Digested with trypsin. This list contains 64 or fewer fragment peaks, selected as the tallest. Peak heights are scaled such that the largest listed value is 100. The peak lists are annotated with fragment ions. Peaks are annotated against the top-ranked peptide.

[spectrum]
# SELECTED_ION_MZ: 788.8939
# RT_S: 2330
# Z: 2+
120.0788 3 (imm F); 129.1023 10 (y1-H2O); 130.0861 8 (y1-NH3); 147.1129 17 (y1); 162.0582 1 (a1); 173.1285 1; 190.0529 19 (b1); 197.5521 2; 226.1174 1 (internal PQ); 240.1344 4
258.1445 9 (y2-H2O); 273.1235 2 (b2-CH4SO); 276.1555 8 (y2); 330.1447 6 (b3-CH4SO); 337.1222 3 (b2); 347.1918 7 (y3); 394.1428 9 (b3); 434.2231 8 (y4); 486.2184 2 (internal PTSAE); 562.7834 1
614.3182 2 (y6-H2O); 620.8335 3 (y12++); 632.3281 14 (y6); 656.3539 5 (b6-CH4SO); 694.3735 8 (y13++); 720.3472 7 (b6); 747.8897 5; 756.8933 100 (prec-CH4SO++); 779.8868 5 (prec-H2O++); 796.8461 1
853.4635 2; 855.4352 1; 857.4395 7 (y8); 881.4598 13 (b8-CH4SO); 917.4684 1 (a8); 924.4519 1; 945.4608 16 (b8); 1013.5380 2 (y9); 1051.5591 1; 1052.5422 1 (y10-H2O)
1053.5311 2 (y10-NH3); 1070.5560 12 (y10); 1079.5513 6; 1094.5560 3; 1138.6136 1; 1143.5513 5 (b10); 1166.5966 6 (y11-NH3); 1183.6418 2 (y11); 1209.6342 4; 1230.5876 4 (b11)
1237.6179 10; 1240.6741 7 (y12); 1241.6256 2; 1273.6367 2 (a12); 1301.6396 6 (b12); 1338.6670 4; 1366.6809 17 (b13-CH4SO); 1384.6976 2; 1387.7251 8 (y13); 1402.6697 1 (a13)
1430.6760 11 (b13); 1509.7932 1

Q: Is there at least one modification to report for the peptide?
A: Yes. To report: acetylation on the N-terminus and oxidation on M1.

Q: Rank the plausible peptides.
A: [Acetyl]-M[Oxidation]FGLGRPQPTSAEK, probability 0.99

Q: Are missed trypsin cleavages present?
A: None present.

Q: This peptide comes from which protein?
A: Mitochondrial import inner membrane translocase subunit (SMACR_00208, A0A8S9A762), residues 1 to 14.

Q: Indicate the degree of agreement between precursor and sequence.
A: Since the calculated m/z is 788.8930, the error works out to +1.1 ppm.

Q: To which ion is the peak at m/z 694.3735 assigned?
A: Assignment for m/z 694.3735: y13++, i.e. the last 13 residues (FGLGRPQPTSAEK), charge 2+.